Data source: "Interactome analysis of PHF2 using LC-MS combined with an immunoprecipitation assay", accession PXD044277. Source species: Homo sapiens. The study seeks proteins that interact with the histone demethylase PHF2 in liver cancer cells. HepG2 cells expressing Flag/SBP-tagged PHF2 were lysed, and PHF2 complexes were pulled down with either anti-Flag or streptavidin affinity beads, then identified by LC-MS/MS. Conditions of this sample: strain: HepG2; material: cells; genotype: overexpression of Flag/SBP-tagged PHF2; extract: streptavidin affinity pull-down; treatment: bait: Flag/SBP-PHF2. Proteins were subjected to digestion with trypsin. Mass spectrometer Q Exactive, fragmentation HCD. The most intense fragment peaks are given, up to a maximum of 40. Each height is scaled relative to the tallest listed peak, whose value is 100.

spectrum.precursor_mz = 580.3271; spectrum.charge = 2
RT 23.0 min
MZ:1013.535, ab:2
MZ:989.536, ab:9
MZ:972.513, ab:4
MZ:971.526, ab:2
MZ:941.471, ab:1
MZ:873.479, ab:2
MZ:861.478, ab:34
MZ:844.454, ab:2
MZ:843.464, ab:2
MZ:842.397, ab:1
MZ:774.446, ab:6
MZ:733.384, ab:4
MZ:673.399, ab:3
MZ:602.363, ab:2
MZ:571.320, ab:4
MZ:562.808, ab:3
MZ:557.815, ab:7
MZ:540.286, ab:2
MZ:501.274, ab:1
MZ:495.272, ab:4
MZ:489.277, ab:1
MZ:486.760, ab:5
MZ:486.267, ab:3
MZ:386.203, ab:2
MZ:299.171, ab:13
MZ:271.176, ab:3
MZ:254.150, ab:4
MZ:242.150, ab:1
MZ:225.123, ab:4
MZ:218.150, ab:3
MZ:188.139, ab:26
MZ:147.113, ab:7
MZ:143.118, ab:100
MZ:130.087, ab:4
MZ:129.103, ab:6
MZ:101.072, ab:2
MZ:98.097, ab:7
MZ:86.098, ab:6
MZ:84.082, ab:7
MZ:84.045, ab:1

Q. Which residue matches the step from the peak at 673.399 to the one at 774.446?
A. A gap of 101.047 fits threonine (T), residue mass 101.048.

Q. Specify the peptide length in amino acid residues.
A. It contains 10 residues.

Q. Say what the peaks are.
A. y1 147.11; y4 489.28; y5 602.36; y6 673.40; y7 774.45; y8 861.48; y9 989.54; y9^2+ 495.27; b2 299.17; b3 386.20; b9 1013.54; y1-H2O 129.10; y1-NH3 130.09; y8-H2O 843.46; y8-NH3 844.45; y9-H2O 971.53; y9-NH3 972.51; y9-H2O^2+ 486.27; y9-NH3^2+ 486.76; a1 143.12; a2 271.18; parent-H2O^2+ 571.32; immonium E-H2O 84.05; immonium K-NH3 84.08; immonium L/I 86.10; immonium Q 101.07

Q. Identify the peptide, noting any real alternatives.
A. [Carbamidomethyl]-IQSTALRGEK
ID confidence: 0.85
Could also be: anything else 0.15